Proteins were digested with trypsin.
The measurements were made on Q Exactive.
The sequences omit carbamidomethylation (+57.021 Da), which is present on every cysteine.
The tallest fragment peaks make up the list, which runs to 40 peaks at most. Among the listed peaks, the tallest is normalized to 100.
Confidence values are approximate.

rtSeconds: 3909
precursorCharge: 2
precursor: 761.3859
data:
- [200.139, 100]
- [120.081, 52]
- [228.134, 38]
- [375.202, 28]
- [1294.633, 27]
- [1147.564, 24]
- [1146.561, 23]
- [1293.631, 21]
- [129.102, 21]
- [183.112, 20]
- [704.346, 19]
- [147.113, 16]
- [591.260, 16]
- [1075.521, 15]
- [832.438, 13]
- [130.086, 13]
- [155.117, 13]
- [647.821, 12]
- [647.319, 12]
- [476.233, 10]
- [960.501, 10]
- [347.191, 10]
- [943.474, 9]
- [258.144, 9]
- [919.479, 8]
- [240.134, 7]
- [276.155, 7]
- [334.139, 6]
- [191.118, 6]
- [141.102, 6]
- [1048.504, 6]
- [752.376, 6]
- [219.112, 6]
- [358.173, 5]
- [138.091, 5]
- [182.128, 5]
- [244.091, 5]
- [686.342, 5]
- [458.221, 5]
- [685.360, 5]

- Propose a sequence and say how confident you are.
  QVFVESFTQTAHK
Confidence: strong

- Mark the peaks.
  [(120.081, "immonium F"), (129.102, "y1-H2O"), (130.086, "y1-NH3"), (147.113, "y1"), (200.139, "a2"), (228.134, "b2"), (358.173, "b3-NH3"), (375.202, "b3"), (647.821, "y11++"), (685.360, "y6"), (752.376, "precursor-H2O++"), (832.438, "y7"), (1048.504, "y9"), (1147.564, "y10"), (1294.633, "y11")]
Further peaks fit a co-eluting peptide: NLFADQKIDEAEK (2+), giving y2 276.155, y3 347.191, y4 476.233, y5 591.260, y6 704.346, y8 960.501, y9 1075.521, y10 1146.561, y11 1293.631